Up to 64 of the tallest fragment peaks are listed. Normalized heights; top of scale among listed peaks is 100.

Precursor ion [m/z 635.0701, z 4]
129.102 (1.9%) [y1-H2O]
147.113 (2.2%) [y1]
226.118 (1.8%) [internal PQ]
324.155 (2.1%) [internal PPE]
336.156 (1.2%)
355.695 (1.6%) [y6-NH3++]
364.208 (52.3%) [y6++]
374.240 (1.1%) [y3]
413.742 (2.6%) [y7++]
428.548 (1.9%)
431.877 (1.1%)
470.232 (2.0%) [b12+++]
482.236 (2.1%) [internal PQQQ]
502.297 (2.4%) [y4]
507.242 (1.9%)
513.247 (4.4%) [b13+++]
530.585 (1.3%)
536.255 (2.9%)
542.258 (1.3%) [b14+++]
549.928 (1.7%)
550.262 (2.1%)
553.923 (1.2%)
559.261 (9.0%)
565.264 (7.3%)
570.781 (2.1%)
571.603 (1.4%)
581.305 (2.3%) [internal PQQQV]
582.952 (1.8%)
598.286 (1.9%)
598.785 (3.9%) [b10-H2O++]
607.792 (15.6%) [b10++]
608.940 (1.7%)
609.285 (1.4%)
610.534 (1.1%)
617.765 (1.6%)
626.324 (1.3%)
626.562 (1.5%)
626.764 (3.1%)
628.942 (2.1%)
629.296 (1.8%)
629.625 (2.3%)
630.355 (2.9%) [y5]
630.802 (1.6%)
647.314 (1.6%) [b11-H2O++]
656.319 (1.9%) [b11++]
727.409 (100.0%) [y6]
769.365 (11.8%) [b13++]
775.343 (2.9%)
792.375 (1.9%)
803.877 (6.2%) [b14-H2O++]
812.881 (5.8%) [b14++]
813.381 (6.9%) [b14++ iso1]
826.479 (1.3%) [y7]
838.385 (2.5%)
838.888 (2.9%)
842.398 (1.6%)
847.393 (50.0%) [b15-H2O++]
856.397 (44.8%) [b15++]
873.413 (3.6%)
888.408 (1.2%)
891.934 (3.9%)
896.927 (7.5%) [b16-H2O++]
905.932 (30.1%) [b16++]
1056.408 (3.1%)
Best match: KSC[+57.0215]LQC[+57.0215]RPPSPPESSVPQQQVK [high]

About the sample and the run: Conditions of this sample: run type: standard. Fragmentation was carried out by HCD. Origin: chemical peptide synthesis.